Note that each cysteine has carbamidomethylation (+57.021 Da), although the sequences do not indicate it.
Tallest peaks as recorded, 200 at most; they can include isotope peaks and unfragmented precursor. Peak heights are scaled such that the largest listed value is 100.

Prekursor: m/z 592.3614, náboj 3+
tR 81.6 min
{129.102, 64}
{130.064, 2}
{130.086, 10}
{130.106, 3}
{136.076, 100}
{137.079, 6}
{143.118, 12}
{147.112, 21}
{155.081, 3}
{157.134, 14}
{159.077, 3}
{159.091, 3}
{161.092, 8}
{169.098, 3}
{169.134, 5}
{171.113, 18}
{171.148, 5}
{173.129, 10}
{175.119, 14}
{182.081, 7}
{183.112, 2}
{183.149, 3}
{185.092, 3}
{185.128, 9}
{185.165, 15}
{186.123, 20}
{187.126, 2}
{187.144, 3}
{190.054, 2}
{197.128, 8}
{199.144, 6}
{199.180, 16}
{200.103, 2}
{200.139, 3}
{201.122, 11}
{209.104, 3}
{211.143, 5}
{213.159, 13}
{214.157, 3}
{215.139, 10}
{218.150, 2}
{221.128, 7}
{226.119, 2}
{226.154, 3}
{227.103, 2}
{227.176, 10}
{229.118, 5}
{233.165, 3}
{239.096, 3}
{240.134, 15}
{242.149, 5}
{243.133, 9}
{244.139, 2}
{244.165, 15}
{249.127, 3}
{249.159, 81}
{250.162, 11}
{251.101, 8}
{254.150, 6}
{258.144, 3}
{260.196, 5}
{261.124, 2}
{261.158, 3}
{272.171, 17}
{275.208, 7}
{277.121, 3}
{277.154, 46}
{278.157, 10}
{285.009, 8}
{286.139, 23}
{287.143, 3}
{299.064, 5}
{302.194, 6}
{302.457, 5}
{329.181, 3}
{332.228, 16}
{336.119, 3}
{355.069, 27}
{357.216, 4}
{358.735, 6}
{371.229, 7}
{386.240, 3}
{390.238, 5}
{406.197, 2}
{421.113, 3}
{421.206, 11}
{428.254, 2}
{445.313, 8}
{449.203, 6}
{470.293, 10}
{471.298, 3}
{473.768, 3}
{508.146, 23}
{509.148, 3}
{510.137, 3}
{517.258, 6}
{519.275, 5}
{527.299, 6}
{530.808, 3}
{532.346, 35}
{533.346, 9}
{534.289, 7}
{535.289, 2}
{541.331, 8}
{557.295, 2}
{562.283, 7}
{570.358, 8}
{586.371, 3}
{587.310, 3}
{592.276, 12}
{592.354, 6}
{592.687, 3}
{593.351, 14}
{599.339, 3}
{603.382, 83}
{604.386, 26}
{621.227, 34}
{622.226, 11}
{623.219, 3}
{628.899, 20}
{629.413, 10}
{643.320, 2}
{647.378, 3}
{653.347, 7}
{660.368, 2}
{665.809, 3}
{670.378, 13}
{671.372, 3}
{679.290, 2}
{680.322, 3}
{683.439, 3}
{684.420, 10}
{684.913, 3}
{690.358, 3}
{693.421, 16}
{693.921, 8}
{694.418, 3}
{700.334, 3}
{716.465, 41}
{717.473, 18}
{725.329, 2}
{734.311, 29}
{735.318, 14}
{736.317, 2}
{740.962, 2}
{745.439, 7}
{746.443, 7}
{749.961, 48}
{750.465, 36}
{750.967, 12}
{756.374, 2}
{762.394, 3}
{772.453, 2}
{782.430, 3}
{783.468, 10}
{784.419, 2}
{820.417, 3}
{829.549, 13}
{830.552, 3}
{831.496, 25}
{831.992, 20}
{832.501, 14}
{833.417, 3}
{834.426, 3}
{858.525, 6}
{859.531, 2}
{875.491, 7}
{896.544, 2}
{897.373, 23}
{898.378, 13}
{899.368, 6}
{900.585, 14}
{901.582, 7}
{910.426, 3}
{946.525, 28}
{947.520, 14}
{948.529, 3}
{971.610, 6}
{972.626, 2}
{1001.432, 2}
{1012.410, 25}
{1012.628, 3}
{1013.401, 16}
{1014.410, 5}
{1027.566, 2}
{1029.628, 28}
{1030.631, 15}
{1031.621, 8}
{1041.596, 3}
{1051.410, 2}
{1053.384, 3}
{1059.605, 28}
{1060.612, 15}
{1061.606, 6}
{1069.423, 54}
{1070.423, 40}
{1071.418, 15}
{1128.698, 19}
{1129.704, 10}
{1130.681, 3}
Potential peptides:
* LYIEKVEALIASIGKK, probability 0.99
Modified residues: none
Precursor mass error: +1.1 ppm
Matched intensity: 59%
Cleavages seen: 15 of 15
Protein: ACB domain-containing protein (103315286, A0A7M7H649)
Location: 74-89
What each peak is: 129.102 -> y1-H2O+, 130.086 -> y1-NH3+, 130.106 -> y1-H2O+ iso1, 136.076 -> Imm-Y, 137.079 -> Imm-Y iso1, 143.118 -> int. IG-CO, 147.112 -> y1+, 157.134 -> int. AL-CO, 159.077 -> int. AS, 171.113 -> int. IG, 173.129 -> int. SI-CO, 183.112 -> int. SI-H2O, 185.128 -> int. AL, 186.123 -> int. GK, 187.126 -> int. GK iso1, 199.180 -> int. LI-CO, 201.122 -> int. SI, 215.139 -> int. IE-CO, 227.176 -> int. LI, 229.118 -> int. VE, 240.134 -> int. EK-H2O, 243.133 -> int. IE, 244.139 -> int. IE iso1, 249.159 -> a2+, 250.162 -> a2+ iso1, 258.144 -> int. EK, 275.208 -> y2+, 277.154 -> b2+, 278.157 -> b2+ iso1, 302.194 -> y6++, 329.181 -> int. ASIG, 332.228 -> y3+, 358.735 -> y7++, 371.229 -> int. IEK, 386.240 -> int. SIGK, 390.238 -> b3+, 406.197 -> int. YIE, 445.313 -> y4+, 470.293 -> int. IEKV, 471.298 -> int. IEKV iso1, 473.768 -> b8++, 532.346 -> y5+, 533.346 -> y5+ iso1, 534.289 -> int. YIEK, 535.289 -> int. YIEK iso1, 603.382 -> y6+, 604.386 -> y6+ iso1, 628.899 -> y12++, 647.378 -> b5+, 684.420 -> y13-H2O++, 684.913 -> y13-NH3++, 693.421 -> y13++, 693.921 -> y13++ iso1, 694.418 -> y13++ iso2, 716.465 -> y7+, 717.473 -> y7+ iso1, 740.962 -> y14-H2O++, 749.961 -> y14++, 750.465 -> y14++ iso1, 750.967 -> y14++ iso2, 829.549 -> y8+, 830.552 -> y8+ iso1, 831.496 -> y15++, 831.992 -> y15++ iso1, 832.501 -> y15++ iso2, 875.491 -> b7+, 900.585 -> y9+, 901.582 -> y9+ iso1, 946.525 -> b8+, 947.520 -> b8+ iso1, 948.529 -> b8+ iso2, 1029.628 -> y10+, 1030.631 -> y10+ iso1, 1041.596 -> b9-H2O+, 1059.605 -> b9+, 1060.612 -> b9+ iso1, 1061.606 -> b9+ iso2, 1128.698 -> y11+, 1129.704 -> y11+ iso1

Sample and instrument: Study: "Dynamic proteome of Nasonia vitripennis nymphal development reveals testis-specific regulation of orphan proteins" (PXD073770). This one is from Nasonia vitripennis. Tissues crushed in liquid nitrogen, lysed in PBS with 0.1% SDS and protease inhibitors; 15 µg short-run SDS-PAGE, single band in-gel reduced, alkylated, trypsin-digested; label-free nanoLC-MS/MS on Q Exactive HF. Proteolysis: trypsin. Data were collected on Q Exactive HF.